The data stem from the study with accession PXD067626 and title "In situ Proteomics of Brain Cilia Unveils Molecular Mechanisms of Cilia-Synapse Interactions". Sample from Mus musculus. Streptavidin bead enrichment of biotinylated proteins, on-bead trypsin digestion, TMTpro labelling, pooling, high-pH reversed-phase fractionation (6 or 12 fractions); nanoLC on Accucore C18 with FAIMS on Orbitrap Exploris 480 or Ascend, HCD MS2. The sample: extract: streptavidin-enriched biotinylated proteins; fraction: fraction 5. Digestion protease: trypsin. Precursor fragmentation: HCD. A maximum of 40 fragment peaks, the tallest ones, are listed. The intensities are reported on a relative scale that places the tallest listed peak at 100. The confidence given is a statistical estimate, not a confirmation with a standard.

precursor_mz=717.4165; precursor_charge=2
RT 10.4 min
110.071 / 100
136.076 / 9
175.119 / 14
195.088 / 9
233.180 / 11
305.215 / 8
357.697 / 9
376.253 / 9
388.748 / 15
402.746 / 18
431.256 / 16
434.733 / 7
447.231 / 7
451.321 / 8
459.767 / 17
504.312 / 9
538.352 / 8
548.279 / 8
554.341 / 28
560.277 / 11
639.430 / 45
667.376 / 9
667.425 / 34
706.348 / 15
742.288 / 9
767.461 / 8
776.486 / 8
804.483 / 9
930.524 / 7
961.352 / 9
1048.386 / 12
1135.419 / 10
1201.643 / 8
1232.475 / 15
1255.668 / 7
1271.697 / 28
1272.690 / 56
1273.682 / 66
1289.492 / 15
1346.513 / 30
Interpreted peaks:
ion	m/z
y1+ +K(+304.21)	451.32
y2+ +S	538.35
y4+ +TQ	767.46
y5+ +Y	930.52
b1+ +(+304.21)-A	376.25
b2+ +Q	504.31
b3+ +Y	667.38
imm Y	136.08
intact tag	305.22
Top hit: (+304.21)-AQYTQSK(+304.21)
Posterior probability: 90%
Runners-up: none in contention
Chemical formula: C51[13C]14H106N12[15N]4O19
Theoretical neutral mass: 1432.8171 Da
Precursor error: +0.9 ppm
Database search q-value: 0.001
Species: Mus musculus
Measured neutral mass: 1432.818 Da
Order not shown by the fragments: T4-Q5